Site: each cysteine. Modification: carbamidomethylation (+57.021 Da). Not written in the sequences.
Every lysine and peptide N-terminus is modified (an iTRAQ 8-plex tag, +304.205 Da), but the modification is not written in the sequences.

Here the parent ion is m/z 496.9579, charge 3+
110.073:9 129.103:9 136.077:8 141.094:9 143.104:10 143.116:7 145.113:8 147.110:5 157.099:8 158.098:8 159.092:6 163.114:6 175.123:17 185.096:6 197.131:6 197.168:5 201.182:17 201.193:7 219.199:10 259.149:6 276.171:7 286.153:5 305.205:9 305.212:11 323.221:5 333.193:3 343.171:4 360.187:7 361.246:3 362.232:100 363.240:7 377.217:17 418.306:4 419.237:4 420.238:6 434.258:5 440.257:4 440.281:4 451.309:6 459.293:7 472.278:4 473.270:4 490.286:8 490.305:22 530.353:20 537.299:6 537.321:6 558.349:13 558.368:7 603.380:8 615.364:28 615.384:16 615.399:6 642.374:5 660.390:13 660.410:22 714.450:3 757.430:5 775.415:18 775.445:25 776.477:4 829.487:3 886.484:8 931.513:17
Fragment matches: {"175.123": "y1 +R", "276.171": "y2 +T", "377.217": "y3 +T", "490.305": "y4 +L", "603.380": "y5 +L", "660.410": "y6 +G", "775.445": "y7 +D", "931.513": "y9 +GV", "362.232": "b1 +G", "459.293": "b2 +P", "558.349": "b3 +V", "615.384": "b4 +G", "714.450": "b5 +V", "829.487": "b6 +D", "886.484": "b7 +G", "360.187": "y3-NH3", "473.270": "y4-NH3", "757.430": "y7-H2O", "530.353": "a3", "129.103": "internal VG-CO", "157.099": "internal VG", "197.131": "internal PV"}
Peptide matches:
#1 GPVGVDGLLTTR, 99%
Formula: C58[13C]7H113N18[15N]O20
Theoretical neutral mass: 1487.8614 Da
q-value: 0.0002
Neutral mass: 1487.852 Da

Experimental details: The analysed material came from Arachis hypogaea. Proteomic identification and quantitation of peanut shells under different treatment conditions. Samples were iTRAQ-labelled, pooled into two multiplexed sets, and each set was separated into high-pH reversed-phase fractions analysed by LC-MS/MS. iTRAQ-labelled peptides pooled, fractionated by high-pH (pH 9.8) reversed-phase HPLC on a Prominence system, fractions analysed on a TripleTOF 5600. Conditions of this sample: run type: fraction series; material: shell; extract: high-pH reversed-phase peptide fraction; itraq channels: mixed treatment conditions. The proteins were cleaved with trypsin. Run on TripleTOF 5600.